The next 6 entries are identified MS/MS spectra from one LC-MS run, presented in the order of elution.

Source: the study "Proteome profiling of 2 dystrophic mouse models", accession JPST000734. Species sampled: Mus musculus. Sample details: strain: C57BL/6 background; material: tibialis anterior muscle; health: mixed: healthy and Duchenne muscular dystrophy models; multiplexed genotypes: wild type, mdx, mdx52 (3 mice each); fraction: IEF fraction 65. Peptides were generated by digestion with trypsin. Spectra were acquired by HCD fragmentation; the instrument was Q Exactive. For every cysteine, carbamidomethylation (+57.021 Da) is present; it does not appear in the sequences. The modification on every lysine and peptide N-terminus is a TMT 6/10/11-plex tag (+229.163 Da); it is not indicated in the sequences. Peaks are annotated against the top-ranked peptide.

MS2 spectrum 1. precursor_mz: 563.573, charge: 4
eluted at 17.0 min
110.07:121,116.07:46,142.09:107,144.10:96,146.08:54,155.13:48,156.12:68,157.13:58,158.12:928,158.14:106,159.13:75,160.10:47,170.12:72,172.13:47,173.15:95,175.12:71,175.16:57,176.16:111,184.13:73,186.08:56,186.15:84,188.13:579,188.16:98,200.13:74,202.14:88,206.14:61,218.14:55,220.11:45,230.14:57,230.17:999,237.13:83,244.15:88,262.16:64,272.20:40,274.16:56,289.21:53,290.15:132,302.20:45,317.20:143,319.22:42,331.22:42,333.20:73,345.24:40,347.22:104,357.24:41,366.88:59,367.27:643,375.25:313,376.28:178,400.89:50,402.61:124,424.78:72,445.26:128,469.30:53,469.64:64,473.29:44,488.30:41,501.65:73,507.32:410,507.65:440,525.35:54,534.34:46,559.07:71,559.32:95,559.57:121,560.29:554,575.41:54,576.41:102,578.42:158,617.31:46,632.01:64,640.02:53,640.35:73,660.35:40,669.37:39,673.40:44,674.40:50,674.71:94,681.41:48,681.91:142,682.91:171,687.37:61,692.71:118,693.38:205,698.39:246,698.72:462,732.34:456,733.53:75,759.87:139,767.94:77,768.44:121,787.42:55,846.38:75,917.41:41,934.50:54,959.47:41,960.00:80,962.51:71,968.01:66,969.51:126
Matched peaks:
| m/z | ion |
|---|---|
| 376.28 | y1 +K |
| 733.53 | y2 +K |
| 367.27 | y2++ |
| 424.78 | y3++ +D |
| 402.61 | y4+++ +K |
| 469.30 | y6+++ +AE |
| 507.32 | y7+++ +N |
| 317.20 | b1 +S |
| 445.26 | b2 +Q |
| 560.29 | b3 +D |
| 617.31 | b4 +G |
| 732.34 | b5 +N[Deamidated] |
| 846.38 | b6 +N |
| 917.41 | b7 +A |
| 759.87 | b10++ +EKD |
| 289.21 | a1 |
| 559.07 | p-H2O++++ |
| 559.32 | p-NH3++++ |
| 230.17 | tag ion |
| 469.64 | y6+++ M+1 |
| 507.65 | y7+++ M+1 |
| 559.57 | p-NH3++++ M+1 |
Likeliest peptide: SQDGN[Deamidated]NAEKDKK
Confidence: 0.95
Explained intensity: 39% | Bond coverage: 11 of 11

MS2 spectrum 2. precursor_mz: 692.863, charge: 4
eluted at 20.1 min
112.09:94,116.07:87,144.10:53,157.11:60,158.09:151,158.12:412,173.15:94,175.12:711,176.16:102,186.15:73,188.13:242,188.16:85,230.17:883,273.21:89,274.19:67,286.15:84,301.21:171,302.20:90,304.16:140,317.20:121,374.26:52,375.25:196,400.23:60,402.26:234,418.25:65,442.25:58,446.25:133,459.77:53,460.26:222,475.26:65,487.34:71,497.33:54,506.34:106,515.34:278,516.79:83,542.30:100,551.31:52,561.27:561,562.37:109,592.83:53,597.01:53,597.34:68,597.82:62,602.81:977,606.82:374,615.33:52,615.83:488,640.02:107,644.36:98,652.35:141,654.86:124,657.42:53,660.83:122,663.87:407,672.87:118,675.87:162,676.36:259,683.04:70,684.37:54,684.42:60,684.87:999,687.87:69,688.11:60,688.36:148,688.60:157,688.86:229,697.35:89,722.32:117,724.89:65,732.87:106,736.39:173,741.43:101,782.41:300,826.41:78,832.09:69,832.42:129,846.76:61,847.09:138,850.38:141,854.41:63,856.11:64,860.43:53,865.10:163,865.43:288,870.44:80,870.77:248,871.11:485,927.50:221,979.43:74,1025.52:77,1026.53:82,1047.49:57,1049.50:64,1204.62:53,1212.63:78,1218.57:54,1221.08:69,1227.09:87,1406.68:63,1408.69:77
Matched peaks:
| m/z | ion |
|---|---|
| 175.12 | y1 +R |
| 274.19 | y2 +V |
| 475.26 | y4 +SN |
| 722.32 | y6 +CS |
| 850.38 | y7 +Q |
| 979.43 | y8 +E |
| 697.35 | y10++ +GK |
| 732.87 | y11++ +A |
| 782.41 | y12++ +V |
| 736.39 | y16+++ |
| 317.20 | b1 +S |
| 446.25 | b2 +E |
| 561.27 | b3 +D |
| 459.77 | b4++ +K |
| 516.79 | b5++ +N |
| 1204.62 | b7 +GD |
| 602.81 | b7++ |
| 652.35 | b8++ +V |
| 687.87 | b9++ +A |
| 597.01 | b11+++ +GK |
| 640.02 | b12+++ +E |
| 832.09 | b17+++ |
| 865.10 | b18+++ +V |
| 157.11 | y1-H2O |
| 158.09 | y1-NH3 |
| 418.25 | a2 |
| 688.11 | p-H2O++++ |
| 644.36 | internal-DKNG |
| 112.09 | R-NH3 immonium |
| 230.17 | tag ion |
| 597.34 | b11+++ M+1 |
| 688.36 | p-H2O++++ M+1 |
| 832.42 | b17+++ M+1 |
| 865.43 | b18+++ M+1 |
Likeliest peptide: SEDKNGDVAGKEQCSSNVR isolated at M+1
Confidence: 0.99
Explained intensity: 40% | Bond coverage: 14 of 18

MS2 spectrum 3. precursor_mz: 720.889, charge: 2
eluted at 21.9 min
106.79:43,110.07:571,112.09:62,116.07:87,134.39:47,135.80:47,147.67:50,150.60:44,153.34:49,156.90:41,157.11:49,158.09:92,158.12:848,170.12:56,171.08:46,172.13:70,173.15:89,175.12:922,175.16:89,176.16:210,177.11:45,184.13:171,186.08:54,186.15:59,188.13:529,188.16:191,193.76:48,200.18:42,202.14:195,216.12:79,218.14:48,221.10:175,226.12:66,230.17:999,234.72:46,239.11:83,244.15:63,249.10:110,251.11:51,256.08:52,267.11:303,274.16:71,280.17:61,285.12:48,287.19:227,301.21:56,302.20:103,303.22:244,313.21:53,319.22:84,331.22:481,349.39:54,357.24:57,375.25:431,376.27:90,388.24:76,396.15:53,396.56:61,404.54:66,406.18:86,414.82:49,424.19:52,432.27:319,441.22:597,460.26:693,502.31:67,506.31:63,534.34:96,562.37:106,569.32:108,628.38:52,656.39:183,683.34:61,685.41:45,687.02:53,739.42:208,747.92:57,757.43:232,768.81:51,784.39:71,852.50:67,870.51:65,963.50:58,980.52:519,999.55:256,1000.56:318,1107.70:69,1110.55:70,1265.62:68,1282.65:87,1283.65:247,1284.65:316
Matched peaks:
| m/z | ion |
|---|---|
| 175.12 | y1 +R |
| 441.22 | y3 +HE |
| 683.34 | y5 +LE |
| 784.39 | y6 +T |
| 980.52 | y8 +PV |
| 331.22 | b1 +T |
| 460.26 | b2 +E |
| 656.39 | b4 +PV |
| 757.43 | b5 +T |
| 870.51 | b6 +L |
| 999.55 | b7 +E |
| 157.11 | y1-H2O |
| 158.09 | y1-NH3 |
| 424.19 | y3-NH3 |
| 963.50 | y8-NH3 |
| 739.42 | b5-H2O |
| 852.50 | b6-H2O |
| 303.22 | a1 |
| 432.27 | a2 |
| 628.38 | a4 |
| 396.15 | internal-EHE |
| 110.07 | H immonium |
| 112.09 | R-NH3 immonium |
| 230.17 | tag ion |
| 1000.56 | b7 M+1 |
Likeliest peptide: TEPVTLEHER isolated at M+1
Confidence: 0.99
Explained intensity: 49% | Bond coverage: 7 of 9

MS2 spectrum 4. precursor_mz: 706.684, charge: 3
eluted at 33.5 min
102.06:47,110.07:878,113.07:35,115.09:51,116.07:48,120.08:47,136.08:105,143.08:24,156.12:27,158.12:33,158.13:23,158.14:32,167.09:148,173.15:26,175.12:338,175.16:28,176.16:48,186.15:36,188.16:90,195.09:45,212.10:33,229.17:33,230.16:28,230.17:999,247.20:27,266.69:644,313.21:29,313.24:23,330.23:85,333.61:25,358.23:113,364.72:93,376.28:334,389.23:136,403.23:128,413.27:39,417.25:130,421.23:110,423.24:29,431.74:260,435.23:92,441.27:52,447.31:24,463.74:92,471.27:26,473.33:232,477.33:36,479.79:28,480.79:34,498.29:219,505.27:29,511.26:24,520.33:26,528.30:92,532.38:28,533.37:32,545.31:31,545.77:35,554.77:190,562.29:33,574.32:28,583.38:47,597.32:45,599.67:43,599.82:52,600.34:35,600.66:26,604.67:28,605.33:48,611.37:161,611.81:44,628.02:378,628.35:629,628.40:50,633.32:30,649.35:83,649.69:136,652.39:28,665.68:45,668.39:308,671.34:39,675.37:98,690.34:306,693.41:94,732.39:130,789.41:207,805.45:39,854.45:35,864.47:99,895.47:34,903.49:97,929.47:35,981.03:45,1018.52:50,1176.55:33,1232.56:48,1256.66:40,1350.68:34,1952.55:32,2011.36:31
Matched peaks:
| m/z | ion |
|---|---|
| 175.12 | y1 +R |
| 417.25 | y3 +IE |
| 633.32 | y5 +SE |
| 690.34 | y6 +G |
| 789.41 | y7 +V |
| 505.27 | b3 +M[Oxidation]GA |
| 562.29 | b4 +G |
| 675.37 | b5 +L |
| 732.39 | b6 +G |
| 435.23 | b7++ +H |
| 463.74 | b8++ +G |
| 441.27 | b3-CH4SO |
| 498.29 | b4-CH4SO |
| 611.37 | b5-CH4SO |
| 668.39 | b6-CH4SO |
| 805.45 | b7-CH4SO |
| 102.06 | E immonium |
| 110.07 | H immonium |
| 230.17 | tag ion |
Likeliest peptide: M[Oxidation]GAGLGHGMDRVGSEIER isolated at M+1
Confidence: 0.90
Explained intensity: 40% | Bond coverage: 11 of 17

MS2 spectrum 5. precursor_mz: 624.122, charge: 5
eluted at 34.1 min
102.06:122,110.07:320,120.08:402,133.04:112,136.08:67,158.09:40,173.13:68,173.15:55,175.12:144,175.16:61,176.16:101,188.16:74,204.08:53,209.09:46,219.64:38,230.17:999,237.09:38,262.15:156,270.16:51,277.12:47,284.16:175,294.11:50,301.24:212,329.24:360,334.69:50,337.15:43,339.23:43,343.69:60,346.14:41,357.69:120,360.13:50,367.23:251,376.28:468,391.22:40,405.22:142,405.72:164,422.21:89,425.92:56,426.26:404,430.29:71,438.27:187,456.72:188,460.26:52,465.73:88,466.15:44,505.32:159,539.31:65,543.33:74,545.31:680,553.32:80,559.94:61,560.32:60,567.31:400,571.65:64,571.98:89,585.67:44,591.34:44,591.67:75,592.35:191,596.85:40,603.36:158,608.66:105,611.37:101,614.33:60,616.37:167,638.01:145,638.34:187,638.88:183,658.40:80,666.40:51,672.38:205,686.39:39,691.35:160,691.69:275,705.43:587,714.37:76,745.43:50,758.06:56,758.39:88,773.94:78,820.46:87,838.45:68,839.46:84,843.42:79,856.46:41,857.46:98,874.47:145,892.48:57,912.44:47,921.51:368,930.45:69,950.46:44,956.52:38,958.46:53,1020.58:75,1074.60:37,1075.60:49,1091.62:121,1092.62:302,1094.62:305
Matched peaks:
| m/z | ion |
|---|---|
| 376.28 | y1 +K |
| 505.32 | y2 +E |
| 460.26 | y5++ +REE |
| 638.88 | y6++ +K |
| 426.26 | y6+++ |
| 571.65 | y10+++ |
| 614.33 | y11+++ +Q |
| 956.52 | y12++ +A |
| 638.01 | y12+++ |
| 691.35 | y13+++ +C |
| 758.06 | y15+++ +SL |
| 367.23 | b1 +H |
| 438.27 | b2 +A |
| 219.64 | b2++ |
| 567.31 | b3 +E |
| 284.16 | b3++ |
| 714.37 | b4 +F |
| 357.69 | b4++ |
| 843.42 | b5 +E |
| 422.21 | b5++ |
| 930.45 | b6 +S |
| 465.73 | b6++ |
| 912.44 | b6-H2O |
| 456.72 | b6-H2O++ |
| 339.23 | a1 |
| 539.31 | a3 |
| 686.39 | a4 |
| 360.13 | internal-CAQ |
| 102.06 | E immonium |
| 110.07 | H immonium |
| 120.08 | F immonium |
| 133.04 | C(cam) immonium |
| 136.08 | Y immonium |
| 230.17 | tag ion |
| 571.98 | y10+++ M+1 |
| 638.34 | y12+++ M+1 |
| 691.69 | y13+++ M+1 |
| 758.39 | y15+++ M+1 |
Likeliest peptide: HAEFESLCAQYSADKREEEK isolated at M+2
Confidence: 0.98
Explained intensity: 48% | Bond coverage: 14 of 19

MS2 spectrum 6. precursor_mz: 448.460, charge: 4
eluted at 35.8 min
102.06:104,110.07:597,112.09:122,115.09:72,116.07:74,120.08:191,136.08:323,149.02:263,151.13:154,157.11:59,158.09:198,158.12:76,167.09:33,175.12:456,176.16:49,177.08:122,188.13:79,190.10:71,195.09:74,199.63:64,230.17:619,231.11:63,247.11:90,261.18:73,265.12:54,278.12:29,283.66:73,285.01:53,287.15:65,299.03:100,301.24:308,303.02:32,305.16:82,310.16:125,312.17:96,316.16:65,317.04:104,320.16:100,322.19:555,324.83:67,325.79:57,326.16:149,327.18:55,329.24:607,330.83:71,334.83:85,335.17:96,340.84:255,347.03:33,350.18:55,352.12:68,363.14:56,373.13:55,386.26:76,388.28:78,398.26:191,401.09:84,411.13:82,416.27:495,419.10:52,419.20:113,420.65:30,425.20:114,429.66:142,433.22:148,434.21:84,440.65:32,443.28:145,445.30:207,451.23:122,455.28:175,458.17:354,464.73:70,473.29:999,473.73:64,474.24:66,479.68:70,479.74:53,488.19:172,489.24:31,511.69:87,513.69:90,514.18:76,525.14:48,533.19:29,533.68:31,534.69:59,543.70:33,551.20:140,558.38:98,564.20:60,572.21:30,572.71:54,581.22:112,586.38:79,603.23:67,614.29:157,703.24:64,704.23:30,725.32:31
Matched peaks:
| m/z | ion |
|---|---|
| 175.12 | y1 +R |
| 322.19 | y2 +F |
| 451.23 | y3 +E |
| 614.29 | y4 +Y |
| 488.19 | y7++ +GHE[Cation:Ca] |
| 325.79 | y7+++ |
| 603.23 | y9++ +TE |
| 329.24 | b1 +V |
| 416.27 | b2 +S |
| 473.29 | b3 +G |
| 586.38 | b4 +L |
| 157.11 | y1-H2O |
| 158.09 | y1-NH3 |
| 305.16 | y2-NH3 |
| 433.22 | y3-H2O |
| 434.21 | y3-NH3 |
| 543.70 | y8-H2O++ |
| 398.26 | b2-H2O |
| 455.28 | b3-H2O |
| 301.24 | a1 |
| 388.28 | a2 |
| 445.30 | a3 |
| 558.38 | a4 |
| 167.09 | internal-GH-CO |
| 195.09 | internal-GH |
| 525.14 | internal-GHE[Cation:Ca]Y |
| 102.06 | E immonium |
| 110.07 | H immonium |
| 112.09 | R-NH3 immonium |
| 120.08 | F immonium |
| 136.08 | Y immonium |
| 230.17 | tag ion |
Likeliest peptide: VSGLTEGHEYEFR plus a calcium ion in place of two protons (+37.947 Da), site not determined
Confidence: 0.90